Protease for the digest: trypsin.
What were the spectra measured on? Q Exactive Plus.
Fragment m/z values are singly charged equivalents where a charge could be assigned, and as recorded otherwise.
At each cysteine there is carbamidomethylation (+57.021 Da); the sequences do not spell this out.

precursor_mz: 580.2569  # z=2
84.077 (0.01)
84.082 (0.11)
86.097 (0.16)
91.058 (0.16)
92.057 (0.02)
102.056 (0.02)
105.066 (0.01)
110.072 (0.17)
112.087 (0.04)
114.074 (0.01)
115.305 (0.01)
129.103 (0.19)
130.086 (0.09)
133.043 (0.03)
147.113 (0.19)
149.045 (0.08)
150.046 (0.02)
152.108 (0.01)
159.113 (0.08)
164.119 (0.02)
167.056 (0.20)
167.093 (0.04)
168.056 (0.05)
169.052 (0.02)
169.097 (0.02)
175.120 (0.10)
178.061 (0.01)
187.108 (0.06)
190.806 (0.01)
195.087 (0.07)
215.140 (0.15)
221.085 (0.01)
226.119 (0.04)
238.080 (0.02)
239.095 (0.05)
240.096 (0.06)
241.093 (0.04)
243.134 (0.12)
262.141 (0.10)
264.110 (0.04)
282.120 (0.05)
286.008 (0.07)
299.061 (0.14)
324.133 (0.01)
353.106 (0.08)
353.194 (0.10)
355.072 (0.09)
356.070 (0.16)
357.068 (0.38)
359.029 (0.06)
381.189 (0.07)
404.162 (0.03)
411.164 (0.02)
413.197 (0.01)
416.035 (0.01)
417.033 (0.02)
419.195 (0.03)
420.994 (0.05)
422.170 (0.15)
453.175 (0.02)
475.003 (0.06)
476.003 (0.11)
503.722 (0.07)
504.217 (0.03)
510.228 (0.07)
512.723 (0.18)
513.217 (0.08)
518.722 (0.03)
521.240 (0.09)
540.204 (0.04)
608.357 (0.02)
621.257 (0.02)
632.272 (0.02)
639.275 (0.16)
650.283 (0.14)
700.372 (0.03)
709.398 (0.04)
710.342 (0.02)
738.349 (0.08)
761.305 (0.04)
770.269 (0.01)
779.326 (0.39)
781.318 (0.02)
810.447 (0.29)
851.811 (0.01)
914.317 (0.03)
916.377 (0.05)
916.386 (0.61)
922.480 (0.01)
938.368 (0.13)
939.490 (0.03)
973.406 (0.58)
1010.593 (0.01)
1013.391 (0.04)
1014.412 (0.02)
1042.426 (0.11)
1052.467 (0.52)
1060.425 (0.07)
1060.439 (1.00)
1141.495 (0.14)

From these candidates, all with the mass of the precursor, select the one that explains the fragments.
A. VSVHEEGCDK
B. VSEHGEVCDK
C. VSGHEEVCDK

It's C: VSGHEEVCDK.

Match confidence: high, 99%
Labelled peaks: y1 (147.113), y2 (262.141), y3 (422.170), y4 (521.240), y5 (650.283), y6 (779.326), y7 (916.386), y8 (973.406), y9 (1060.439), b2 (187.108), b4 (381.189), b5 (510.228), b6 (639.275), b7 (738.349), y1-H2O (129.103), y1-NH3 (130.086), y3-H2O (404.162), y4-NH3 (504.217), y5-H2O (632.272), y9-H2O (1042.426), b2-H2O (169.097), b3-H2O (226.119), a2 (159.113), a4 (353.194), internal GH-CO (167.093), internal GH (195.087), internal SGH-H2O (264.110), internal SGH (282.120), internal GHE (324.133), internal SGHE (411.164), internal GHEE (453.175), immonium K-NH3 (84.082), immonium E (102.056), immonium H (110.072), immonium C(cam) (133.043)